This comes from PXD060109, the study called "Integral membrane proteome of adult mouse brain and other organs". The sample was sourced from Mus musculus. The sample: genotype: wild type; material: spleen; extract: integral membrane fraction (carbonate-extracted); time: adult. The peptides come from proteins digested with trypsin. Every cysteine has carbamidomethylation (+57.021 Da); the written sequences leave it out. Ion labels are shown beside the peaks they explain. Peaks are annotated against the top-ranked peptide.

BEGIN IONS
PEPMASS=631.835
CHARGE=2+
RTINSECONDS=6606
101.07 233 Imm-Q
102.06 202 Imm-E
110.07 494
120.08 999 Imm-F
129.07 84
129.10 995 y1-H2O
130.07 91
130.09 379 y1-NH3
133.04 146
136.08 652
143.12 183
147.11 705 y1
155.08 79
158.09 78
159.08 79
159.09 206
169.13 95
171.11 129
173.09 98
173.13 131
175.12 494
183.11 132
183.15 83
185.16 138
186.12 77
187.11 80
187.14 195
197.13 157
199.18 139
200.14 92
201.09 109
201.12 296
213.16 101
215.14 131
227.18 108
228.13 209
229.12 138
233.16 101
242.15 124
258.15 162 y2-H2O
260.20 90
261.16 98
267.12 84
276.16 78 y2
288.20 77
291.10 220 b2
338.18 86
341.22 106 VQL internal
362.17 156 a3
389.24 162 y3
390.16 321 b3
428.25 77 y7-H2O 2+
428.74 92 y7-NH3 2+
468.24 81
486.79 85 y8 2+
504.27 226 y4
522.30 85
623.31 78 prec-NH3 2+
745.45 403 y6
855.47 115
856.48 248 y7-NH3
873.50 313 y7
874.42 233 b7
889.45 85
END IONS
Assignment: (fo)-FDVQLKDLEK
Probability correct: 85%
Alternatives: anything else [15%]
PTMs: formylation on the N-terminus
Calculated monoisotopic mass: 1261.6554 Da
Share of listed intensity explained: 51%
Backbone bonds with an ion: 7 of 9
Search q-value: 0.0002
Protein's organism: Mus musculus
Residues the ladder does not order: F1-D2, L5-K6